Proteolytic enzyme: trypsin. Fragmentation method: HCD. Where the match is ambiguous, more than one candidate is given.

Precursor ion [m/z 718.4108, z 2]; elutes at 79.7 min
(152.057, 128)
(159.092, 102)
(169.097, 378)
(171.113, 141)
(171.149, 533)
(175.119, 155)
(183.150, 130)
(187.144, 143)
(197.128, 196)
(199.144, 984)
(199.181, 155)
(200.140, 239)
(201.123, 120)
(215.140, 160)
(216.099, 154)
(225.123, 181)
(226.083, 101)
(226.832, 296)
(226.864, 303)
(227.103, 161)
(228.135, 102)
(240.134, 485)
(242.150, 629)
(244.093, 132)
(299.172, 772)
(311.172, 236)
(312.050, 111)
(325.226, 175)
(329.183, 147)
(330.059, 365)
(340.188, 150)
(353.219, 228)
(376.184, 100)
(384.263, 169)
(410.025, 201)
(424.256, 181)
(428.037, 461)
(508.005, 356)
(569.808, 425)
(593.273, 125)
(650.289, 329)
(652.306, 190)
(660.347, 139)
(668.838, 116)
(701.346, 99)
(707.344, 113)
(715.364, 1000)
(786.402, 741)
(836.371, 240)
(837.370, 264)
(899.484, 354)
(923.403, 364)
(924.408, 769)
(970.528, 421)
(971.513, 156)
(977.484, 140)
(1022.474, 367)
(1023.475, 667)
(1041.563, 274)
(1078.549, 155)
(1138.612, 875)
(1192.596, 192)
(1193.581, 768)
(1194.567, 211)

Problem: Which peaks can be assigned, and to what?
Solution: 376.184 [y_3]; 715.364 [y_6]; 786.402 [y_7]; 899.484 [y_8]; 970.528 [y_9]; 1041.563 [y_10]; 1138.612 [y_11]; 569.808 [y_11++]; 199.144 [b_2]; 171.149 [a_2]; 240.134 [internal PAA]; 340.188 [internal PEI]; 353.219 [internal PAAI]; 424.256 [internal PAAIA]

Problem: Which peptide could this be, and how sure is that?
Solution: VVVPAAIAPEINDK - confident